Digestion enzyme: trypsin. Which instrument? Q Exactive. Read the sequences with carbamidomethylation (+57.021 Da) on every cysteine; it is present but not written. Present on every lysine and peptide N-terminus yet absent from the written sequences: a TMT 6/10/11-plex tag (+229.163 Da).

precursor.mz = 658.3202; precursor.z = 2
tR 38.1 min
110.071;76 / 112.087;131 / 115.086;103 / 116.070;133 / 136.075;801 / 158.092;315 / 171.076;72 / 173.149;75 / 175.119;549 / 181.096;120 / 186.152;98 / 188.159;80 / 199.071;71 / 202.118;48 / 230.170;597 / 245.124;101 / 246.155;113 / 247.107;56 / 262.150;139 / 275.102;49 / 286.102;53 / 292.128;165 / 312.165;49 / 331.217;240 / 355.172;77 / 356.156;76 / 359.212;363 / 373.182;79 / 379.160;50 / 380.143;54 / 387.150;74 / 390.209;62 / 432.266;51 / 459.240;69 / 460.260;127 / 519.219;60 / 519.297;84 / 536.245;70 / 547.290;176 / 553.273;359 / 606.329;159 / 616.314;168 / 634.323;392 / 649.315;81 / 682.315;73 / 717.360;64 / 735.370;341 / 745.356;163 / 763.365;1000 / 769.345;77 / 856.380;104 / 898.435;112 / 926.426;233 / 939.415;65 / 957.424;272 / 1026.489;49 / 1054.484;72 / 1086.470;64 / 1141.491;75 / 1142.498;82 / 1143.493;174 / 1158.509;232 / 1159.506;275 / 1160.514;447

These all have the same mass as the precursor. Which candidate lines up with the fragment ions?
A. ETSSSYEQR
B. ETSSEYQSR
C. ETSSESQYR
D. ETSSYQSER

Candidate B, ETSSEYQSR.

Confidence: 99%
Matched peaks:
* 763.37 = b5
* 136.08 = immonium Y
* 230.17 = tag ion
* 175.12 = y1
* 634.32 = b4
* 359.21 = b1
* 553.27 = y4
* 735.37 = a5
* 158.09 = y1-NH3
* 957.42 = y8
* 331.22 = a1
* 926.43 = b6
* 547.29 = b3
* 616.31 = b4-H2O
* 292.13 = int YQ
* 745.36 = b5-H2O
* 606.33 = a4
* 262.15 = y2
* 112.09 = immonium R-NH3
* 460.26 = b2
* 898.44 = a6
* 856.38 = y7
* 245.12 = y2-NH3
* 519.30 = a3
* 649.32 = parent-H2O++
* 373.18 = y3-NH3
* 769.35 = y6
* 682.32 = y5
* 1054.48 = b7
* 536.25 = y4-NH3
* 939.42 = y8-H2O
* 390.21 = y3
* 380.14 = int SEY
* 432.27 = a2
* 379.16 = int YQS
* 1026.49 = a7